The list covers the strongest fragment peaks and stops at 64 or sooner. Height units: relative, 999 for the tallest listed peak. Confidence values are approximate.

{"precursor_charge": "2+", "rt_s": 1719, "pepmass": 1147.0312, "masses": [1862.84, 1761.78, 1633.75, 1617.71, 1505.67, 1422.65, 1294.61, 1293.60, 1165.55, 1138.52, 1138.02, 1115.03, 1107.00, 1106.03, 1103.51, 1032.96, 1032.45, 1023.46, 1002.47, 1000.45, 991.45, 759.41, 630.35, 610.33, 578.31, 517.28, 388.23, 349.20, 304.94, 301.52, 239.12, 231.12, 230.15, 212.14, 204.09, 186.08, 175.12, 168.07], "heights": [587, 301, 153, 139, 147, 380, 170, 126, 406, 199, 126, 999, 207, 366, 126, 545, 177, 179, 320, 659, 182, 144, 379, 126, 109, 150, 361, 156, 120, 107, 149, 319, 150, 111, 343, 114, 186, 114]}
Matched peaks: {"y1": 175.12, "b2-H2O": 212.14, "b2": 230.15, "internal HT": 239.12, "b3-H2O": 349.20, "y3": 388.23, "y4": 517.28, "b5-H2O": 578.31, "y5": 630.35, "y6": 759.41, "b8": 1000.45, "y8": 1002.47, "y16-H2O²⁺": 1023.46, "y16²⁺": 1032.45, "prec-CH4SO²⁺": 1115.03, "prec-H2O²⁺": 1138.02, "prec-NH3²⁺": 1138.52, "y9": 1165.55, "y10": 1293.60, "y10 13C": 1294.61, "y11": 1422.65, "y13-CH4SO": 1633.75, "y15-CH4SO": 1862.84}
Proposed sequence: TKHTQQM(ox)EQYNEELENVR
Estimated confidence: confident, 99%
PTMs: oxidation on M7
Calculated mass: 2292.0441 Da
Precursor error: +1.6 ppm
Bond coverage: 10 of 17
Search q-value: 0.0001
Precursor neutral mass: 2292.048 Da
Order not fixed by the main ion series: T1-K2, H3-M7, N11-E12, N16-V17

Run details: This one is from Dreissena polymorpha. Peptides were produced with trypsin as the protease. The instrument used was Q Exactive HF.